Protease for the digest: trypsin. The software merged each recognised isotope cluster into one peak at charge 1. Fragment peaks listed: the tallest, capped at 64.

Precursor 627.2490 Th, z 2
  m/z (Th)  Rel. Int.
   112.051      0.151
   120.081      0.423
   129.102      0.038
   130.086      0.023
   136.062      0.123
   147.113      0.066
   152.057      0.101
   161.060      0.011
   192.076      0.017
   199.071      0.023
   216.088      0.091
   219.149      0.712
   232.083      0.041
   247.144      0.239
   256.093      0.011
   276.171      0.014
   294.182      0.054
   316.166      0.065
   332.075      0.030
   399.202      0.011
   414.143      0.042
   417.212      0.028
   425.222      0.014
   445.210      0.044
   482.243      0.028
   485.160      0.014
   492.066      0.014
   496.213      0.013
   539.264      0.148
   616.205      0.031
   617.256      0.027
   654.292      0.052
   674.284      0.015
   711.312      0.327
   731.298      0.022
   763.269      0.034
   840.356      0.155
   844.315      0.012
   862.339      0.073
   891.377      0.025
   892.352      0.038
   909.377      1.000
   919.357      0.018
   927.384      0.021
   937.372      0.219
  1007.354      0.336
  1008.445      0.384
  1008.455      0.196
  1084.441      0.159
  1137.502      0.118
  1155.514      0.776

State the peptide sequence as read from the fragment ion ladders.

At charge 2+, a precursor m/z of 627.2490 gives a neutral mass of 1252.483 Da.

y-ion series, C-terminus onward, starting at 19.018 (water plus a proton):
y1 147.113: +128.095 = K
y2 294.182: +147.069 = F
y3 425.222: +131.040 = M
y4 482.243: +57.021 = G
y5 539.264: +57.021 = G
y6 654.292: +115.028 = D
y7 711.312: +57.020 = G
y8 840.356: +129.044 = E
y9 1007.354: +166.998 = S(+79.97)
Last y -> MH+ (whole peptide): 246.14 = perhaps F + V (order unknown)

With a proton (1.007) as the starting point, the b ladder from the N-terminus reads:
b2 247.144: +246.137 = perhaps F + V (order unknown)
b3 414.143: +166.999 = S(+79.97)

What the steps support is [246.137 Da]S(+79.97)EGDGGMFK; they leave the rest open.

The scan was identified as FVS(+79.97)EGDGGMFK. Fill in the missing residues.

246.137 = FV (calculated 246.137)
Peptide mass: 1252.484 Da (calculated).

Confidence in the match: very strong, 99%
Fragment ions:
120.081  immonium F
129.102  y1-H2O
130.086  y1-NH3
147.113  y1
219.149  a2
247.144  b2
276.171  y2-H2O
294.182  y2
316.166  b3-H3PO4
414.143  b3
425.222  y3
445.210  b4-H3PO4
482.243  y4
539.264  y5
617.256  b6-H3PO4
654.292  y6
674.284  b7-H3PO4
711.312  y7
731.298  b8-H3PO4
840.356  y8
862.339  b9-H3PO4
909.377  y9-H3PO4
1007.354  y9
1008.445  y10-H3PO4